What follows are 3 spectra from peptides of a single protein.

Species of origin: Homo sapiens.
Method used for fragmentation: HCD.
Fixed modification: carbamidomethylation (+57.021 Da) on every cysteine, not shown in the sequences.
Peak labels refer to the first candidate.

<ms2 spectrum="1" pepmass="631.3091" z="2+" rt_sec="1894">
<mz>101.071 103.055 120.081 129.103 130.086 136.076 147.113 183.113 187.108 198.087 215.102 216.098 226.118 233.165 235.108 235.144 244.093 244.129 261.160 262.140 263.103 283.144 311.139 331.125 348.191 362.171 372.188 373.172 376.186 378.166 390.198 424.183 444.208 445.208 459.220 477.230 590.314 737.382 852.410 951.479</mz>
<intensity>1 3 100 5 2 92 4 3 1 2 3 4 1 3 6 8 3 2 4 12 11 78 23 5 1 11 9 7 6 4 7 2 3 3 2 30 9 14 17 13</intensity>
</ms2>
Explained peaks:
- immonium Q, 101.07
- immonium F, 120.08
- y1-H2O, 129.10
- y1-NH3, 130.09
- immonium Y, 136.08
- y1, 147.11
- internal-VD-CO, 187.11
- internal-SQ-H2O, 198.09
- internal-VD, 215.10
- internal-SQ, 216.10
- internal-FL-CO, 233.17
- internal-DF-CO, 235.11
- internal-QD, 244.09
- y2-H2O, 244.13
- internal-FL, 261.16
- y2, 262.14
- internal-DF, 263.10
- a2, 283.14
- b2, 311.14
- internal-SQD, 331.13
- internal-FLS, 348.19
- internal-VDF, 362.17
- y3-H2O, 372.19
- y3-NH3, 373.17
- internal-DFL, 376.19
- internal-YVD, 378.17
- y3, 390.20
- internal-LSQD, 444.21
- y4-H2O, 459.22
- y4, 477.23
- y5, 590.31
- y6, 737.38
- y7, 852.41
- y8, 951.48
Sequence: FYVDFLSQDK
Confidence in the match: 99%

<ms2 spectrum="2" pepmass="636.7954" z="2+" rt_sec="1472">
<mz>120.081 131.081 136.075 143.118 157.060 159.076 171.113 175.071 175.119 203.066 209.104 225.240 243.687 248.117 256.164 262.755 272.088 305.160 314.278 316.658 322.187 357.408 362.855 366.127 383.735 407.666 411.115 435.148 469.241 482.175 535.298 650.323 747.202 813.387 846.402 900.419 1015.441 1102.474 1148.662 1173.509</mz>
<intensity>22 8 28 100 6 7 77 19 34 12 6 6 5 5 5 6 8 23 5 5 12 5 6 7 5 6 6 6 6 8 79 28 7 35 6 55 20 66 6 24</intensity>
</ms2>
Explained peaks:
- immonium F, 120.08
- internal-AS-CO, 131.08
- immonium Y, 136.08
- a2, 143.12
- internal-AS, 159.08
- b2, 171.11
- internal-SD-CO, 175.07
- y1, 175.12
- internal-SD, 203.07
- y2-NH3, 305.16
- y2, 322.19
- internal-DSY, 366.13
- y4, 535.30
- y5, 650.32
- y6, 813.39
- y7, 900.42
- y8, 1015.44
- y9, 1102.47
- y10, 1173.51
Sequence: VASDSYN[Deamidated]NVFR
Confidence in the match: 95%

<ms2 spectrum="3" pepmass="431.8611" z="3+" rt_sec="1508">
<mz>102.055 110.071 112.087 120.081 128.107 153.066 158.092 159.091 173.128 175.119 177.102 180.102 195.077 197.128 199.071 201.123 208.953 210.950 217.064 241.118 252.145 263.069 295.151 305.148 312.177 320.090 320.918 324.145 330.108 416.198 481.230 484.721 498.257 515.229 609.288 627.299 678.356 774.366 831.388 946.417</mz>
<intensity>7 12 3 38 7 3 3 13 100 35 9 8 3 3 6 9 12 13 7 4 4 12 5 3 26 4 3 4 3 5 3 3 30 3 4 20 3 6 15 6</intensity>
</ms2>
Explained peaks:
- immonium E, 102.06
- immonium H, 110.07
- immonium R-NH3, 112.09
- immonium F, 120.08
- y1-NH3, 158.09
- immonium W, 159.09
- a2, 173.13
- y1, 175.12
- b2, 201.12
- y3-NH3^2, 241.12
- internal-M[Oxidation]D, 263.07
- y2-NH3, 295.15
- y4-H2O^2, 305.15
- y2, 312.18
- internal-M[Oxidation]DG, 320.09
- internal-WH, 324.15
- y6^2, 416.20
- y3-NH3, 481.23
- y3, 498.26
- y4-H2O, 609.29
- y4, 627.30
- y5, 774.37
- y6, 831.39
- y7, 946.42
Sequence: SLM[Oxidation]DGFEWHR
Confidence in the match: 99%

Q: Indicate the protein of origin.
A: Klotho (KL, Q9UEF7).

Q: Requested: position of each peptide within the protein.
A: VASDSYNNVFR (124-134), SLMDGFEWHR (459-468), FYVDFLSQDK (477-486).

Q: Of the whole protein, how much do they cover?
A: 3% of the protein: 31 of 1012 residues.